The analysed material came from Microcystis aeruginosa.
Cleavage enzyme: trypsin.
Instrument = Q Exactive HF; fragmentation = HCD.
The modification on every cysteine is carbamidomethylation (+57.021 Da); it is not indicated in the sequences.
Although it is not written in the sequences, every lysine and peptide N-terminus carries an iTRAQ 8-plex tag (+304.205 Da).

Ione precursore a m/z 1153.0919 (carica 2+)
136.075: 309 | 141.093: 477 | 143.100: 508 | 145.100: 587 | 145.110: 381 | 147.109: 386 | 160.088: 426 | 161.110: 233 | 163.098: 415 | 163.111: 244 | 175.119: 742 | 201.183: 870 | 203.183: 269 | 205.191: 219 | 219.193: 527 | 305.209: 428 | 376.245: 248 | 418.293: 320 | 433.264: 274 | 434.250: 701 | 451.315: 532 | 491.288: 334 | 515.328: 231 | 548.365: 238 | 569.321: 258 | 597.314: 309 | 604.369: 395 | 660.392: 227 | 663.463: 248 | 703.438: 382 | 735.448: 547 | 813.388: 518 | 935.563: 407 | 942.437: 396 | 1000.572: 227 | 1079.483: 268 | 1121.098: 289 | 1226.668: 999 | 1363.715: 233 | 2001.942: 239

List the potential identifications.
  EYTDEHPEGTVVEQLVR, 90%

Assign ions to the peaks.
- y1, 175.119
- y4, 515.328
- y9, 1000.572
- y11, 1226.668
- y12, 1363.715
- b1, 434.250
- b2, 597.314
- b4, 813.388
- b5, 942.437
- b6, 1079.483
- a2, 569.321
- immonium Y, 136.075
- tag ion, 305.209

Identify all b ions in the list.
b1, b2, b4, b5 and b6.

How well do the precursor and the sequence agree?
Since the calculated m/z is 1153.0843, the error works out to +6.6 ppm.